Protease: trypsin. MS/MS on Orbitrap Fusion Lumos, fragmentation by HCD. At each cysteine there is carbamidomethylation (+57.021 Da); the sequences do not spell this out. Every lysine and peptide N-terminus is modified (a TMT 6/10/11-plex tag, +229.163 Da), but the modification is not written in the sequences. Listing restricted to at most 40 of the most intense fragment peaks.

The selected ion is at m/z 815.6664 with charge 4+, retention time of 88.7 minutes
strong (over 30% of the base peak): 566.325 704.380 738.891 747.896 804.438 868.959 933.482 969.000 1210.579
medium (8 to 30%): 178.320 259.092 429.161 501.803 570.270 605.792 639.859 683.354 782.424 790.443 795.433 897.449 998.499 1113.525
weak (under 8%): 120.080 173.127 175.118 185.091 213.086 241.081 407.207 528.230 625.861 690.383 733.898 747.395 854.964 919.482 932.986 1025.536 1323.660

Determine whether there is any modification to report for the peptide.
Modifications to report: none.

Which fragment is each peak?
  175.118 y1
  407.207 y3
  570.270 y4
  683.354 y5
  782.424 y6
  897.449 y7
  998.499 y8
  1113.525 y9
  1210.579 y10
  605.792 y10^2
  1323.660 y11
  501.803 b5^2
  566.325 b6^2
  639.859 b7^2
  704.380 b8^2
  747.896 b9^2
  804.438 b10^2
  868.959 b11^2
  933.482 b12^2
  969.000 b13^2
  1025.536 b14^2
  738.891 b9-H2O^2
  795.433 b10-H2O^2
  185.091 PD-CO internal
  213.086 PD internal
  241.081 EE-H2O internal
  259.092 EE internal
  429.161 PDTD internal
  528.230 PDTDV internal
  120.080 immonium F

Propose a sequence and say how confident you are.
GTKQEEFESIEEALPDTDVLYMTR (99%)